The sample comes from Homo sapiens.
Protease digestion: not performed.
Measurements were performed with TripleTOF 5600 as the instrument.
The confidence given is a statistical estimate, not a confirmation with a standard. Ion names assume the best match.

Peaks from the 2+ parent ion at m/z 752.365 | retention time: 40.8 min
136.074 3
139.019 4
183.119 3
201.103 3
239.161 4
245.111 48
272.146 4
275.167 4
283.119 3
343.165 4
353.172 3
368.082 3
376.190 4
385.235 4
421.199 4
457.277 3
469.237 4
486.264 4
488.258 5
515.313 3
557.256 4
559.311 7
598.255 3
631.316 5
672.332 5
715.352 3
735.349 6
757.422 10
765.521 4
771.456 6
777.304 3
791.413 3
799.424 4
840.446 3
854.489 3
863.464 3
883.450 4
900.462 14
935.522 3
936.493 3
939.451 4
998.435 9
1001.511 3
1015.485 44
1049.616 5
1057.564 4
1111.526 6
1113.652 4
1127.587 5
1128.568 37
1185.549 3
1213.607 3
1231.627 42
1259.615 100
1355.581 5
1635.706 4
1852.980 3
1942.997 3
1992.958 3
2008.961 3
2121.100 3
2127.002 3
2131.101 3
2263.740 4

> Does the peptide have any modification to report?
None.

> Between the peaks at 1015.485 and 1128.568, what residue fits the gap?
A residue mass of 113.084, that of leucine or isoleucine (L/I), matches the observed gap of 113.083.

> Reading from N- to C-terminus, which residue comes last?
E, glutamate.

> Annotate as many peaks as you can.
245.111: y2+, 486.264: b4+, 672.332: b5+, 900.462: b7+, 1015.485: b8+, 1128.568: b9+, 1259.615: b10+, 469.237: b4-NH3+, 883.450: b7-NH3+, 998.435: b8-NH3+, 1111.526: b9-NH3+, 1231.627: a10+

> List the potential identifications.
RELSWLDDLMPE, very strong

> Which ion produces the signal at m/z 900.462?
The peak at m/z 900.462 belongs to b7+, i.e. the first 7 residues (RELSWLD), charge 1+.